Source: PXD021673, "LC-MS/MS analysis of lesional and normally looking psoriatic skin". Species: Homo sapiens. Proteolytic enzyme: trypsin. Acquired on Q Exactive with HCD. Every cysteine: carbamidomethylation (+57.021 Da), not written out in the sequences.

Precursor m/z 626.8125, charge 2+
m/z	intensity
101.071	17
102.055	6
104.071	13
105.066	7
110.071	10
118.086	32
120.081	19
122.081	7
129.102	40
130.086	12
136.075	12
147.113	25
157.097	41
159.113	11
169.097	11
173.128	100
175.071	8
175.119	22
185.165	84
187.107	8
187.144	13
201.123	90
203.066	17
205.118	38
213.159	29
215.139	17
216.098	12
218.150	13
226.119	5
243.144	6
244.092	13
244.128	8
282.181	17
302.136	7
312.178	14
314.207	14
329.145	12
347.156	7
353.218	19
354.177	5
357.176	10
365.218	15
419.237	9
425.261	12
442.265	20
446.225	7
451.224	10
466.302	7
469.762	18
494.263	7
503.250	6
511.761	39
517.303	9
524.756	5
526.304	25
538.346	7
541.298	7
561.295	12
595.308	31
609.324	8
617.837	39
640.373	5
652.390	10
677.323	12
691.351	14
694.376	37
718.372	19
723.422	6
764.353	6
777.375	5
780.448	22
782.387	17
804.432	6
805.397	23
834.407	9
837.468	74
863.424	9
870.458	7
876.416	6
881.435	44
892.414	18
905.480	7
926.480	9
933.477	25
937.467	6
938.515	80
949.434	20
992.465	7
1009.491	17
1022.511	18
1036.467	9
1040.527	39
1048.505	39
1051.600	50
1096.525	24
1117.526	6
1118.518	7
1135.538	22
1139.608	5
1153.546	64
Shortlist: {"VGSQYRLEDSV": "99%"}
Modified residues: none; Elemental formula: C53H85N15O20; Calculated mass: 1251.6095 Da; Intensity explained: 27%; Bond coverage: 10 of 10; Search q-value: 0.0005; Source protein: Complement factor B (CFB, P00751); Location: 177-187; Taxon: Homo sapiens; Neutral mass: 1251.610 Da; Order not fixed by the main ion series: none
Ions assigned: 1153.546 y10, 881.435 y7, 157.097 b2, 129.102 a2, 1048.505 b9, 205.118 y2, 118.086 y1, 933.477 b8, 1096.525 y9, 1135.538 b10, 718.372 y6, 101.071 Imm-Q, 1009.491 y8, 691.351 b6, 136.075 Imm-Y, 863.424 y7-H2O, 187.107 y2-H2O, 244.128 b3, 905.480 a8, 992.465 y8-NH3, 1118.518 b10-NH3, 302.136 y3-H2O, 1117.526 b10-H2O, 804.432 b7, 102.055 Imm-E, 226.119 b3-H2O, 524.756 b9++, 354.177 b4-H2O